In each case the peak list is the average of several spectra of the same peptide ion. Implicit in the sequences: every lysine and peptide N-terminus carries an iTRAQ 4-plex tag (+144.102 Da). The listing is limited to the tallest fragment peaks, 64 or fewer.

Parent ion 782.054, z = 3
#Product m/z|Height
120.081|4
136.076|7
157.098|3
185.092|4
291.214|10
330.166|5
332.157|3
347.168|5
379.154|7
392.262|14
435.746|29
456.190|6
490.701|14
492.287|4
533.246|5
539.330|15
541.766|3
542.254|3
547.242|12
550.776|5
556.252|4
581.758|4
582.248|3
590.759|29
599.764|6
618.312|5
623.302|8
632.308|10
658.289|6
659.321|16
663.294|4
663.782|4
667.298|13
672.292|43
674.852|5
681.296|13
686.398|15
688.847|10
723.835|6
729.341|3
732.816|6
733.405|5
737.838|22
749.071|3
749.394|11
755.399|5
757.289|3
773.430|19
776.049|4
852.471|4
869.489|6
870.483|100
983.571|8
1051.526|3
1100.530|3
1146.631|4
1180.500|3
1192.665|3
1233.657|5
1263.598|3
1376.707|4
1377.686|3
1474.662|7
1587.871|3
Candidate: SDSRS[Phospho]PGSISYLPSFFTK [80%]; or SDS[Phospho]RSPGSISYLPSFFTK [20%]
Same sequence; the site is what is uncertain.
Source protein: Nuclear receptor corepressor 1 (Ncor1, Q60974)
Taxon: Mus musculus
Annotation (first sequence): 291.214 y1; 392.262 y2; 539.330 y3; 686.398 y4; 773.430 y5; 870.483 y6; 435.746 y6++; 983.571 y7; 492.287 y7++; 1146.631 y8; 1233.657 y9; 347.168 b2; 379.154 b5++; 456.190 b7++; 556.252 b9++; 599.764 b10++; 681.296 b11++; 1474.662 b12; 737.838 b12++; 852.471 y6-H2O; 659.321 b5-H3PO4; 330.166 b5-H3PO4++; 490.701 b8-H2O++; 547.242 b9-H2O++; 1180.500 b10-H2O; 550.776 b10-H3PO4++; 590.759 b10-H2O++; 1263.598 b11-H3PO4; 632.308 b11-H3PO4++; 672.292 b11-H2O++; 688.847 b12-H3PO4++; 749.394 precursor-H3PO4+++; 776.049 precursor-H2O+++; 157.098 internal PS-CO; 185.092 internal PS; 332.157 internal PSF; 120.081 immonium F; 136.076 immonium Y

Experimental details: Taxonomy: Mus musculus. Frag. method: HCD.